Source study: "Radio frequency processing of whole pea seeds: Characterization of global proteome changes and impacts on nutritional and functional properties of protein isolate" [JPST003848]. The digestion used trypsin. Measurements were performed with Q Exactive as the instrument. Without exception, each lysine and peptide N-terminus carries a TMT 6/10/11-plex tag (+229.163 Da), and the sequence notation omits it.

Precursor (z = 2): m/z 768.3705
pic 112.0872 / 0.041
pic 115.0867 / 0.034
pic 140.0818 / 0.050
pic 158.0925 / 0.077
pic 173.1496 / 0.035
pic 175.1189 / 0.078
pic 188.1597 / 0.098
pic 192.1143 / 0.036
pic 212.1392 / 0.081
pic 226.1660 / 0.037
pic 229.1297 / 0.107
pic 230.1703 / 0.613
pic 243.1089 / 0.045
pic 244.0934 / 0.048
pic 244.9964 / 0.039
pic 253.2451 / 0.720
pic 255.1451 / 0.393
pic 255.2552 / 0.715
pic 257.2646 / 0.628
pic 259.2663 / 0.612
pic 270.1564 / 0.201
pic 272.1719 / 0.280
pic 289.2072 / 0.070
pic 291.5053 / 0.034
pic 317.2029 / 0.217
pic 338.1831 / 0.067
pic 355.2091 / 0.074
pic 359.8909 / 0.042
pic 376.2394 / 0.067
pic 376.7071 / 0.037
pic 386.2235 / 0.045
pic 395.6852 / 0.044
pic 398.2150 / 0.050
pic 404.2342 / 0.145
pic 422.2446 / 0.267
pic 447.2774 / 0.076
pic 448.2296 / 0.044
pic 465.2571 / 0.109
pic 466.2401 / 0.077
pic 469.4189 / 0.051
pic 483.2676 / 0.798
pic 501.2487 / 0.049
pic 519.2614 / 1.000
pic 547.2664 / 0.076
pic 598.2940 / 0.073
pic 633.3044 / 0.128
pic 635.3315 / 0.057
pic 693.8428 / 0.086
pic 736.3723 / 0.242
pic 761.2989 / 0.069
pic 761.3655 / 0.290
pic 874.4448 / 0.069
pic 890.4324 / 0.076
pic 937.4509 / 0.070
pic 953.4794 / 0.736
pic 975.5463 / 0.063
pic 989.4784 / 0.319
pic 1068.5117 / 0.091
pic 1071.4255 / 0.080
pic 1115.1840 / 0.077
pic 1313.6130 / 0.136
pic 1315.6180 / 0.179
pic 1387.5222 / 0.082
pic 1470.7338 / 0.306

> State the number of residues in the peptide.
11 residues long.

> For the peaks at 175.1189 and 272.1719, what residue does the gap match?
Here the gap is 97.0530, a match for proline (P) with its residue mass of 97.0528.

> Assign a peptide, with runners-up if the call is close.
1. SSN[Deamidated]NQLDQM[Oxidation]PR (near certain)

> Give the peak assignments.
175.1189: y1, 272.1719: y2, 547.2664: y4, 317.2029: b1, 404.2342: b2, 519.2614: b3, 633.3044: b4, 761.3655: b5, 874.4448: b6, 989.4784: b7, 158.0925: y1-NH3, 255.1451: y2-NH3, 355.2091: y3-CH4SO, 483.2676: y4-CH4SO, 598.2940: y5-CH4SO, 953.4794: y8-CH4SO, 1068.5117: y9-CH4SO, 386.2235: b2-H2O, 501.2487: b3-H2O, 289.2072: a1, 376.2394: a2, 736.3723: prec-CH4SO 2+, 112.0872: imm. R-NH3, 230.1703: intact tag

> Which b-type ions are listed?
b1, b2, b3, b4, b5, b6 and b7.

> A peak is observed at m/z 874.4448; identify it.
At m/z 874.4448 the ion is b6, which denotes the first 6 residues (SSNNQL), charge 1+.

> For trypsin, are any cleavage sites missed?
No missed sites.